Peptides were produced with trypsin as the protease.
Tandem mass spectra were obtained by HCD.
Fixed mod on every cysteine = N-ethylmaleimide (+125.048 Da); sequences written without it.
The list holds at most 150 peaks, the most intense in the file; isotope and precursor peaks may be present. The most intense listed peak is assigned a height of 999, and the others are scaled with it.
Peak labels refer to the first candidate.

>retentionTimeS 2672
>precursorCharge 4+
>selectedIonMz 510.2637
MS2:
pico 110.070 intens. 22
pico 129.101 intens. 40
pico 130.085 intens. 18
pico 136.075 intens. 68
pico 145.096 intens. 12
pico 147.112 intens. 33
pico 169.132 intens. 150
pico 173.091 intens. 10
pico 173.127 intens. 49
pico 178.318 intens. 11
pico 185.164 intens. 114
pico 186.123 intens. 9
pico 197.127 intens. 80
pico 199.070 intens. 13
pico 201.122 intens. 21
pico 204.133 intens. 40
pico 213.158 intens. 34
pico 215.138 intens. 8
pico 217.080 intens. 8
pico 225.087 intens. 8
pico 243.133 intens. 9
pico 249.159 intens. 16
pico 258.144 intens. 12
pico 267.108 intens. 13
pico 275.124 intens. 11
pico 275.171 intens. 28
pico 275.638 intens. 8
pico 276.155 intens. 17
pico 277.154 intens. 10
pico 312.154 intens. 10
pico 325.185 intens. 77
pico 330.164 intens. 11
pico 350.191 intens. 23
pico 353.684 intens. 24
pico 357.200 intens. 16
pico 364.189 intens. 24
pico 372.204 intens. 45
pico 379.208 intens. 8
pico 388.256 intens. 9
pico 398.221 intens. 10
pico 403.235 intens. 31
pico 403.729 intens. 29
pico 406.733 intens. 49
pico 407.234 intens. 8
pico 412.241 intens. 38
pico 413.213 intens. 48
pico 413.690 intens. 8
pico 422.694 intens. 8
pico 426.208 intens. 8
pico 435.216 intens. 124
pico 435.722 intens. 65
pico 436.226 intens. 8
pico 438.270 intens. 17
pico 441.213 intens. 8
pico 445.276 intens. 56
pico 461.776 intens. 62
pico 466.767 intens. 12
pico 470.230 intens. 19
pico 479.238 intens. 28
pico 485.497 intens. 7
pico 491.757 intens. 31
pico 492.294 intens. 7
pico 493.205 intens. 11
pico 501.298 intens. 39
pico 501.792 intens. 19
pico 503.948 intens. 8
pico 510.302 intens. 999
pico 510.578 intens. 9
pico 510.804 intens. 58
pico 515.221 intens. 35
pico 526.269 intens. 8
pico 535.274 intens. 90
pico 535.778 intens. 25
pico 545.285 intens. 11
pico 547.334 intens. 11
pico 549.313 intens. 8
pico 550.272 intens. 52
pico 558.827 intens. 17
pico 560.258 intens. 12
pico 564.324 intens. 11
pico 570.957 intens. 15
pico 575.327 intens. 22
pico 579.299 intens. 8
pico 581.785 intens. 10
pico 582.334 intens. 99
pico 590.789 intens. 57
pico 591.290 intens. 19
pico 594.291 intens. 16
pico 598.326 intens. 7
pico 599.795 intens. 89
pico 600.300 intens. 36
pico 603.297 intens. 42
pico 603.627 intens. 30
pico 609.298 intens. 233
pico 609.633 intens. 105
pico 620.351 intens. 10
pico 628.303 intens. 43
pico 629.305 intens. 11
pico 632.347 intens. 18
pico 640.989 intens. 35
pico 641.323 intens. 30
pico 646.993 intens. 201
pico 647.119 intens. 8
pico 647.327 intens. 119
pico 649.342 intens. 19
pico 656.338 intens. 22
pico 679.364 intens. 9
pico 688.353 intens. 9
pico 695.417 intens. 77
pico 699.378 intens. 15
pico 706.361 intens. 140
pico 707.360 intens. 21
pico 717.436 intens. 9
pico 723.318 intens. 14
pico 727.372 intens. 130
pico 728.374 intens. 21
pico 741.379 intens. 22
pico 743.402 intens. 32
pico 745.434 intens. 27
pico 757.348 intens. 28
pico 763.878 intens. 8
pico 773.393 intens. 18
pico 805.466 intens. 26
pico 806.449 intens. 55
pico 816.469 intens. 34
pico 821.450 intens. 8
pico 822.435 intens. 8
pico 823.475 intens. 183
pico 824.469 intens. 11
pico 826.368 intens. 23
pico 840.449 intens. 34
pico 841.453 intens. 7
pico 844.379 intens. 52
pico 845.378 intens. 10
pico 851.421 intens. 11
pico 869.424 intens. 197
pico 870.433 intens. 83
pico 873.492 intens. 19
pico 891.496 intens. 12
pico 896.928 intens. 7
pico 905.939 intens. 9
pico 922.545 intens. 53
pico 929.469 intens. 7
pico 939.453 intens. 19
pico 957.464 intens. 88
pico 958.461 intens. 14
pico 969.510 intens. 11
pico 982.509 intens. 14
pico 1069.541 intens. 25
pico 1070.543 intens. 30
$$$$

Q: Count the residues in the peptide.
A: Its length is 17 residues.

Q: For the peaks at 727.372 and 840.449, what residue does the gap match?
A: Difference 113.077, in line with leucine or isoleucine (L/I) (residue mass 113.084).

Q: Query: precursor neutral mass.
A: Result 2037.026 Da; calc: (m/z − 1.00728) × 4.

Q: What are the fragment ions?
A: 110.070 -> imm(H), 129.101 -> y1-H2O, 130.085 -> y1-NH3, 136.075 -> imm(Y), 147.112 -> y1, 173.127 -> internal SI-CO, 185.164 -> a2, 199.070 -> internal ES-H2O, 201.122 -> internal SI, 213.158 -> b2, 215.138 -> internal EL-CO, 217.080 -> internal ES, 243.133 -> internal EL, 249.159 -> internal IY-CO, 258.144 -> y2-H2O, 267.108 -> internal HE, 275.124 -> internal HH, 275.638 -> y4(2+), 276.155 -> y2, 277.154 -> internal IY, 312.154 -> internal LES-H2O, 330.164 -> internal LES, 353.684 -> y6(2+), 364.189 -> b6(2+), 413.213 -> y3, 426.208 -> y7-H2O(2+), 435.216 -> y7(2+), 485.497 -> y16(4+), 491.757 -> y8(2+), 515.221 -> internal DRNE, 526.269 -> y9-H2O(2+), 535.274 -> y9(2+), 535.778 -> y9(2+)+i, 550.272 -> y4, 570.957 -> y14(3+), 590.789 -> y10-H2O(2+), 591.290 -> y10-H2O(2+)+i, 598.326 -> b5, 599.795 -> y10(2+), 600.300 -> y10(2+)+i, 609.298 -> y15(3+), 609.633 -> y15(3+)+i, 646.993 -> y16(3+), 647.327 -> y16(3+)+i, 649.342 -> y5, 656.338 -> y11(2+), 688.353 -> y6-H2O, 699.378 -> a6, 706.361 -> y6, 707.360 -> y6+i, 727.372 -> b6, 728.374 -> b6+i, 840.449 -> b7, 841.453 -> b7+i, 851.421 -> y7-H2O, 869.424 -> y7, 870.433 -> y7+i, 982.509 -> y8, 1069.541 -> y9, 1070.543 -> y9+i

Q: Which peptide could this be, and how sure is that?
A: VLDRNELESIYGVHHEK
Confidence: 99%